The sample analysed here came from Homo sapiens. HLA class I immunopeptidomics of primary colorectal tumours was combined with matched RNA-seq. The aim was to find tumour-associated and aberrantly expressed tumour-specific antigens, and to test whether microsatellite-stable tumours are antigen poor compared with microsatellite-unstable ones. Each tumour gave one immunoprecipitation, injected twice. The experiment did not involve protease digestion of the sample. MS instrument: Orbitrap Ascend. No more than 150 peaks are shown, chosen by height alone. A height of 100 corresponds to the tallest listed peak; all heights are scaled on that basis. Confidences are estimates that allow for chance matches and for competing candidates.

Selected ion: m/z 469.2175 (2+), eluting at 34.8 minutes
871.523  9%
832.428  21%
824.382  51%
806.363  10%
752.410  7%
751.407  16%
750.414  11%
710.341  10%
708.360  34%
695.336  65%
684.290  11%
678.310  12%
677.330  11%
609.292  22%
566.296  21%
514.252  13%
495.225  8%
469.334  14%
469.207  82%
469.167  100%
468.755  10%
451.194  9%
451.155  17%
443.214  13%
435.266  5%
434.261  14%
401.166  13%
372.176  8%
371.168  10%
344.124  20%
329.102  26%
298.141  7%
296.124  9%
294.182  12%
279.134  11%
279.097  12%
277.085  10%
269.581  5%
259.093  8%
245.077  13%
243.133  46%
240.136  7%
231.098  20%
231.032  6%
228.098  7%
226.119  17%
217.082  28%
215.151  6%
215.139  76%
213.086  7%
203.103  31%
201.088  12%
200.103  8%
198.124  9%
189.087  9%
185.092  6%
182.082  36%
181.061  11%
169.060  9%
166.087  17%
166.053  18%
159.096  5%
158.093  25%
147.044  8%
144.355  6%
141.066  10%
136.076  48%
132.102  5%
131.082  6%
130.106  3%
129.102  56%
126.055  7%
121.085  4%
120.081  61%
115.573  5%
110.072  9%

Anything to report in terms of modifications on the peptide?
The answer is no.

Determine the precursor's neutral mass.
A neutral mass of 936.420 Da follows from (m/z − 1.00728) × 2.

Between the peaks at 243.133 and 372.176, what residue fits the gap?
The two peaks differ by 129.043; this matches glutamate (E), residue mass 129.043.

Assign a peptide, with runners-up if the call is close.
IEEAAQNY - confident, 99%

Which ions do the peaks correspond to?
136.076	imm(Y)
182.082	y1
215.139	a2
243.133	b2
279.097	y2-NH3
296.124	y2
372.176	b3
401.166	int EEAA
443.214	b4
495.225	y4
514.252	b5

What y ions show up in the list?
y1, y2 and y4.

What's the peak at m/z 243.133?
m/z 243.133 is b2: the first 2 residues (IE), charge 1+.